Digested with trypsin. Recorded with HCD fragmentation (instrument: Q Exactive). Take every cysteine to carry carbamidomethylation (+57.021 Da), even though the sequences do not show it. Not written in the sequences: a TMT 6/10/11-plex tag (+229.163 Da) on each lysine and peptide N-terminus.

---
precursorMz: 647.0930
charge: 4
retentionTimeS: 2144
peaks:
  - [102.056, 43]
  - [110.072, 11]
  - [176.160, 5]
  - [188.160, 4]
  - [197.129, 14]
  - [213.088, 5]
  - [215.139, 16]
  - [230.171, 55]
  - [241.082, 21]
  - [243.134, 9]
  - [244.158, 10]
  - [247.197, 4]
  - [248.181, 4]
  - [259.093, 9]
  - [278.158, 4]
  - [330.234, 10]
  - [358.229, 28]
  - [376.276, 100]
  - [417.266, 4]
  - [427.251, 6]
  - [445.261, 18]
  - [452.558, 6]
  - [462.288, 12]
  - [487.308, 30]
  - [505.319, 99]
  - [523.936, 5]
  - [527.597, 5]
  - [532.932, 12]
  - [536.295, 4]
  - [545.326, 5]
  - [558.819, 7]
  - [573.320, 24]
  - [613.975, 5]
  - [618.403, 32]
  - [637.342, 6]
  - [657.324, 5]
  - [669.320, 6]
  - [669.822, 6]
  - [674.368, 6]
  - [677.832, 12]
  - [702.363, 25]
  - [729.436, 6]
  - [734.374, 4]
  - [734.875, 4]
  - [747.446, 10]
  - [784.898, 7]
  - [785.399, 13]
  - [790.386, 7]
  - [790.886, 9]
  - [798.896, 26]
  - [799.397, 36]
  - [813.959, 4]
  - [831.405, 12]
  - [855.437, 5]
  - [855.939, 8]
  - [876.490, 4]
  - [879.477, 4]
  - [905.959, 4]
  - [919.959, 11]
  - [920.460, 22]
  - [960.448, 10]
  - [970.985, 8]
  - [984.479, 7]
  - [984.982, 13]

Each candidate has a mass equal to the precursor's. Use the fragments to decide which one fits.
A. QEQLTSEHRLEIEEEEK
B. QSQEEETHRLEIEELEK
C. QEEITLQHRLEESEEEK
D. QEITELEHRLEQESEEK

The answer is B, QSQEEETHRLEIEELEK.

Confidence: very strong
Peaks accounted for: immonium E = 102.056 | immonium H = 110.072 | int LE-CO = 215.139 | tag ion = 230.171 | int EE-H2O = 241.082 | int LE = 243.134 | y2-H2O(2+) = 244.158 | int EE = 259.093 | a1 = 330.234 | b1 = 358.229 | y1 = 376.276 | a2 = 417.266 | b2-H2O = 427.251 | b2 = 445.261 | y2-H2O = 487.308 | y2 = 505.319 | b11(3+) = 532.932 | int HRLE = 536.295 | a3 = 545.326 | b3 = 573.320 | y3 = 618.403 | b9-NH3(2+) = 669.320 | b9-NH3(2+)+i = 669.822 | a4 = 674.368 | b9(2+) = 677.832 | b4 = 702.363 | y4-H2O = 729.436 | b10(2+) = 734.374 | b10(2+)+i = 734.875 | y4 = 747.446 | b11-NH3(2+) = 790.386 | b11-NH3(2+)+i = 790.886 | b11(2+) = 798.896 | b11(2+)+i = 799.397 | b5 = 831.405 | b12(2+) = 855.437 | b12(2+)+i = 855.939 | y5 = 876.490 | b13(2+) = 919.959 | b13(2+)+i = 920.460 | b6 = 960.448 | b14(2+) = 984.479 | b14(2+)+i = 984.982